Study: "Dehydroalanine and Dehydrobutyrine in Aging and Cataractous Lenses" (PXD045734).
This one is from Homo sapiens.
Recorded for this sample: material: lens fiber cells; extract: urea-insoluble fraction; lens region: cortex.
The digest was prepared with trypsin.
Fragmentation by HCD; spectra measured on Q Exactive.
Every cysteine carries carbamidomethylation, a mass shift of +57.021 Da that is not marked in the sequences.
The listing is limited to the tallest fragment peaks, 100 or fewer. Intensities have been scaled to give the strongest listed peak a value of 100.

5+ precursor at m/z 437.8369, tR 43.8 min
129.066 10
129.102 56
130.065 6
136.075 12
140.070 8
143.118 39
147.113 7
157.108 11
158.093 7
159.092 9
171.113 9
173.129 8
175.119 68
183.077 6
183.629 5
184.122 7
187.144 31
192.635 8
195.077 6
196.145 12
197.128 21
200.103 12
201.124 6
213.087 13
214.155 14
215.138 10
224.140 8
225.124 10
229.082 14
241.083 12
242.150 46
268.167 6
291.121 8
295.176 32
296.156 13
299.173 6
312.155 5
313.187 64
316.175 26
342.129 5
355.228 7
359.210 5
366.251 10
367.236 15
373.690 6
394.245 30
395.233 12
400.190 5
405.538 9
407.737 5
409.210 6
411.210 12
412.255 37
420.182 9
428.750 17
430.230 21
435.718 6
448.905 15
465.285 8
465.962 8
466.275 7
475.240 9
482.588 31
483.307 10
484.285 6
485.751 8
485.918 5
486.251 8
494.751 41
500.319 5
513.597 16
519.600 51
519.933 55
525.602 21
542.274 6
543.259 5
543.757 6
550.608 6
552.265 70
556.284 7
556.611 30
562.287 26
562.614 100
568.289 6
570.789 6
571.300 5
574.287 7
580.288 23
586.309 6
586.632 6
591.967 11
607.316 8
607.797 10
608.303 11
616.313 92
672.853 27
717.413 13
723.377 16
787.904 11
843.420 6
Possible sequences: {"QLAVAQQTLKN(deam)ELDRYHR isolated at M+1": "50%", "QLAVAQQ(deam)TLKN(deam)ELDRYHR": "35%", "QLAVAQ(deam)QTLKN(deam)ELDRYHR": "5%"}
Organism: Homo sapiens
What each peak is (top candidate): immonium Y at 136.075; internal AV-CO at 143.118; y1-H2O at 157.108; y1-NH3 at 158.093; internal AV at 171.113; y1 at 175.119; internal TL-CO at 187.144; internal TL-H2O at 197.128; internal AQ at 200.103; a2 at 214.155; internal TL at 215.138; b2-H2O at 224.140; b2-NH3 at 225.124; b2 at 242.150; b3-H2O at 295.176; internal VAQ at 299.173; b3 at 313.187; y4++ at 316.175; y5++ at 373.690; b4-H2O at 394.245; b4-NH3 at 395.233; y9+++ at 411.210; b4 at 412.255; y6++ at 430.230; y10+++ at 448.905; b5-H2O at 465.285; y3 at 475.240; y11+++ at 482.588; y7-H2O++ at 485.751; y7-H2O++ 13C at 486.251; y7++ at 494.751; y8-H2O++ at 543.259; y8-NH3++ at 543.757; y8++ at 552.265; y9-NH3++ at 607.797; y9-NH3++ 13C at 608.303; y9++ at 616.313; y10++ at 672.853; y11++ at 723.377